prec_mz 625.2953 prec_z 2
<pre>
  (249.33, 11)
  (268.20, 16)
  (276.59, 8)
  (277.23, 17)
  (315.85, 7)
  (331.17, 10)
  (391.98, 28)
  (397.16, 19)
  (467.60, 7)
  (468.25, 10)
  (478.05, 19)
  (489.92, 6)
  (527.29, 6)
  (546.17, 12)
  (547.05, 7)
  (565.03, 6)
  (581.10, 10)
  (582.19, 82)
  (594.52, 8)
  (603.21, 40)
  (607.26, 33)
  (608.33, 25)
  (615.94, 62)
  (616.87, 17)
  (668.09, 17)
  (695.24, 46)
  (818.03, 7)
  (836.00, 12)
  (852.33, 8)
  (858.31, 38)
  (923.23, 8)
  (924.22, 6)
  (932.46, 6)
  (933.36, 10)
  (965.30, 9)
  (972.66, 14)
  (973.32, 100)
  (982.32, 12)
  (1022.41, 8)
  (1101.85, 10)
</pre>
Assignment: FEDYLNAESR(+6)
Certainty: firm
Could also be: none in contention
Backbone bonds with an ion: 7 of 9 | Species: Mus musculus | Observed mass: 1248.576 Da | Residues whose order the peaks leave open: F1-E2, S9-R10
Assigned peaks: 268.20 (y2), 277.23 (b2), 391.98 (b3), 397.16 (y3), 468.25 (y4), 527.29 (a4), 565.03 (y5-17), 582.19 (y5), 615.94 (prec-18(2+)), 668.09 (b5), 695.24 (y6), 858.31 (y7), 965.30 (b8-17), 973.32 (y8), 982.32 (b8)

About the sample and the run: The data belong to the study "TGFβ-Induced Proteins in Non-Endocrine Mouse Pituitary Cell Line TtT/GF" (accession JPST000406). In terms of species, the sample is from Mus musculus. Recorded for this sample: strain: TtT/GF; material: cultured cells; silac mix: vehicle (light) and TGFβ (heavy); fraction: fraction 2. Digestion: trypsin. Acquisition instrument: LTQ Orbitrap. Fragment m/z values are accurate only to about 0.5.